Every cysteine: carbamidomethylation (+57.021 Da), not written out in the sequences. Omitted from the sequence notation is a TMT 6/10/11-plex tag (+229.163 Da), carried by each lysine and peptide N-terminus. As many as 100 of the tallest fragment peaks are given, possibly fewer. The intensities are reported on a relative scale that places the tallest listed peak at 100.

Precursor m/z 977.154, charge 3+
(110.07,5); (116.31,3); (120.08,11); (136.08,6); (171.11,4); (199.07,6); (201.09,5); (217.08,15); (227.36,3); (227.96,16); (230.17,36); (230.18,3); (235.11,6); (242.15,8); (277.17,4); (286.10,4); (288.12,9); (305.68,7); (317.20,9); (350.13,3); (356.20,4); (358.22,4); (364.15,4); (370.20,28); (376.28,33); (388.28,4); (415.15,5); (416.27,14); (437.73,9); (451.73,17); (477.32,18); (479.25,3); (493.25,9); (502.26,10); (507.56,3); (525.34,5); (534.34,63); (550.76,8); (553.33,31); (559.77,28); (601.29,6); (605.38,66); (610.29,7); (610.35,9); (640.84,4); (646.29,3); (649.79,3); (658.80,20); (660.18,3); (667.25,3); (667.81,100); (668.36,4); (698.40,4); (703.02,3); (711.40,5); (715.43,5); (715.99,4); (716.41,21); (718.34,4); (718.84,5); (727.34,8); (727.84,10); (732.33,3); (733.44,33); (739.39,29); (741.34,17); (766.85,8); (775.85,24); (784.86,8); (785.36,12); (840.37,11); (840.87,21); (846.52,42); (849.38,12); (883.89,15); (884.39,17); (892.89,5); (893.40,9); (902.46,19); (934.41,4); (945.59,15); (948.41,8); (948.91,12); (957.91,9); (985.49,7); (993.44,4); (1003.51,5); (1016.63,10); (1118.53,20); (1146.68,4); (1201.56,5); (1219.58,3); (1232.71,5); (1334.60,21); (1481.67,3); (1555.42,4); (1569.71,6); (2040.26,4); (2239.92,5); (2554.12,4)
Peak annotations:
110.07 Imm-H
120.08 Imm-F
136.08 Imm-Y
171.11 AV internal
199.07 TD-H2O internal
201.09 EA internal
217.08 TD internal
230.17 cleaved tag
235.11 FS internal
242.15 LQ internal
277.17 b3++
288.12 SEA internal
305.68 b4++
317.20 b1
350.13 GEY internal
358.22 y5-H2O++
364.15 TDF internal
370.20 b5++
376.28 y1
388.28 a2
416.27 b2
451.73 b6++
477.32 y2
493.25 b7-H2O++
502.26 b7++
525.34 a3
534.34 y3
550.76 b8-H2O++
553.33 b3
559.77 b8++
601.29 b9-H2O++
605.38 y4
610.29 b9++
610.35 b4
658.80 b10-H2O++
667.81 b10++
711.40 a5
715.43 y5-H2O
716.41 y5-NH3
732.33 b11-H2O++
733.44 y5
739.39 b5
741.34 b11++
775.85 b12-H2O++
784.86 b12++
785.36 b12++ isotope
840.37 b13-H2O++
840.87 b13-H2O++ isotope
846.52 y6
849.38 b13++
883.89 b14-H2O++
884.39 b14-H2O++ isotope
892.89 b14++
893.40 b14++ isotope
902.46 b6
945.59 y7
948.41 b15-H2O++
948.91 b15-H2O++ isotope
985.49 b7-H2O
1003.51 b7
1016.63 y8
1118.53 b8
1201.56 b9-H2O
1219.58 b9
1232.71 y10
1334.60 b10
1481.67 b11
Proposed peptides:
- SVHGEYTDTDFSESEAVLQAGTK (firm)
Modified residues: only the fixed ones; Formula: C121[13C]8H199N29[15N]2O46; Calculated monoisotopic mass: 2928.4395 Da; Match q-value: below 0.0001; Stretches of unproven order: none

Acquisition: The biological source of the sample is Drosophila melanogaster. The sample: material: embryos; time: 18-24 h after egg laying; extract: anti-HA immunoprecipitation; mixed conditions: BRWD3-HA IP and Oregon-R control IP, 3 replicates each. The protein sample was treated with trypsin for digestion. Measured on Orbitrap Fusion (HCD).